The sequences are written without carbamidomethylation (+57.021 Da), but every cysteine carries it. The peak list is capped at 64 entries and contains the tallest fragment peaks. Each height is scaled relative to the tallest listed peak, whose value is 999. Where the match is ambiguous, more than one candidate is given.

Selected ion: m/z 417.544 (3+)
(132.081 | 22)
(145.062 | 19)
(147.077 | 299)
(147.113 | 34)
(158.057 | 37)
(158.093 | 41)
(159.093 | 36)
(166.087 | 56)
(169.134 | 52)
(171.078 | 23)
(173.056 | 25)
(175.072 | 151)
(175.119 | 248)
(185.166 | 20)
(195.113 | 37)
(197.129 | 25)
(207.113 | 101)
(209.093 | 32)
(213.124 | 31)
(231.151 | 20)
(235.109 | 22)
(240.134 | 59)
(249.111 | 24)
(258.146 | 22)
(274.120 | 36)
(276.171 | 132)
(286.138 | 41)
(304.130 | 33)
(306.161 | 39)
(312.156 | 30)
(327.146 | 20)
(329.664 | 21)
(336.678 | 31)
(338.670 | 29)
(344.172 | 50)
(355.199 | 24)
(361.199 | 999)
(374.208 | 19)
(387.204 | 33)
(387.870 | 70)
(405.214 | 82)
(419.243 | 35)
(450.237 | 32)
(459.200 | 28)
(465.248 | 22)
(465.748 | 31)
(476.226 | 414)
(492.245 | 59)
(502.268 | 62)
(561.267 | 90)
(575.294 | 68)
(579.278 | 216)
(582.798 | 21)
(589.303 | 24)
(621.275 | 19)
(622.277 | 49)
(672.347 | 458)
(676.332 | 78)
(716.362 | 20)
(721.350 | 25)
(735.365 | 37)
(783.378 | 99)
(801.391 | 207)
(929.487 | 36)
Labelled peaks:
- 147.077: a2+
- 158.093: y1-NH3+
- 159.093: W immonium
- 169.134: int. PV-CO
- 175.072: b2+
- 175.119: y1+
- 197.129: int. PV
- 207.113: int. SF-CO
- 235.109: int. SF
- 240.134: int. KE-H2O
- 258.146: int. KE
- 276.171: int. FK
- 304.130: b3-H2O+
- 312.156: int. PVD
- 329.664: b6-H2O++
- 336.678: y5++
- 338.670: b6++
- 344.172: y2-NH3+
- 355.199: int. KEP
- 361.199: y2+
- 387.204: int. FKE-H2O
- 405.214: int. FKE
- 450.237: b4+
- 459.200: y3-NH3+
- 465.248: y7++
- 476.226: y3+
- 492.245: int. SFKE
- 502.268: int. FKEP
- 561.267: b5-H2O+
- 575.294: y4+
- 579.278: b5+
- 672.347: y5+
- 676.332: b6+
- 783.378: y6-H2O+
- 801.391: y6+
- 929.487: y7+
Putative peptide: SSFKEPVDWR
Reliability: near certain, 99%
Monoisotopic mass: 1249.6091 Da
Protein's organism: Chlamydomonas reinhardtii
Observed mass: 1249.610 Da
Residues the ladder does not order: none

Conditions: Sample from Chlamydomonas reinhardtii. Digestion protease: trypsin. What were the spectra measured on? Orbitrap Exploris 480.